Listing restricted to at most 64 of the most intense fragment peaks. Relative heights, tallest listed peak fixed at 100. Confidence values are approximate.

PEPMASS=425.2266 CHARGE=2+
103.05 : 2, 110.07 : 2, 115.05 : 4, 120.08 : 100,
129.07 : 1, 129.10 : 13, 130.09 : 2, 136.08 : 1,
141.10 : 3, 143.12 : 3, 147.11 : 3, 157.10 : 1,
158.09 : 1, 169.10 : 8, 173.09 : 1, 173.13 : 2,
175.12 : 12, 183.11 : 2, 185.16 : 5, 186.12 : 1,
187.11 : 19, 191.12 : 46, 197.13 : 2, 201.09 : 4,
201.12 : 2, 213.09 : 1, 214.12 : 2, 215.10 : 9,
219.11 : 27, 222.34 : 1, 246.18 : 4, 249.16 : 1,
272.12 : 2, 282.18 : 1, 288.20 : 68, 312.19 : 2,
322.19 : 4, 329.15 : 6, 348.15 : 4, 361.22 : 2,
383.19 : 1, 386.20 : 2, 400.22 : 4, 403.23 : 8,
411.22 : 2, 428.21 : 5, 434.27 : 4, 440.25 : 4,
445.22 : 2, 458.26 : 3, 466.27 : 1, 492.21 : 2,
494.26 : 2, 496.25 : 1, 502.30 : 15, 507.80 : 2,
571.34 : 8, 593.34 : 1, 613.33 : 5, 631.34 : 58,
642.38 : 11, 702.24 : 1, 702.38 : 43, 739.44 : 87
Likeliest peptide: FAEVDIR - 99%
Molecular formula: C38H60N10O12; Calculated mass: 848.4392 Da; Error: -0.7 ppm; Matched intensity: 65%; Protein: 40S ribosomal protein S16 (SMACR_04917, A0A8S8ZN42); Precursor neutral mass: 848.439 Da
Annotated peaks: [(120.08, "Imm-F"), (288.20, "y2"), (631.34, "y5"), (191.12, "a2"), (702.38, "y6"), (219.11, "b2"), (187.11, "VD-CO internal"), (502.30, "y4"), (175.12, "y1"), (215.10, "VD internal"), (403.23, "y3"), (613.33, "y5-H2O"), (348.15, "b3"), (201.09, "AE internal"), (386.20, "y3-NH3"), (158.09, "y1-NH3"), (173.09, "AE-CO internal")]

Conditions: Organism(s): Sordaria macrospora. Experimental condition: material: mycelium; medium: biomalt maize medium (BMM), liquid; time: 3 days growth; extract: anti-TagRFP-T pulldown, in-gel tryptic digest. Digested with trypsin. Spectra from Q Exactive HF. Where isotope peaks gave a fragment's charge, it was converted to its singly charged m/z.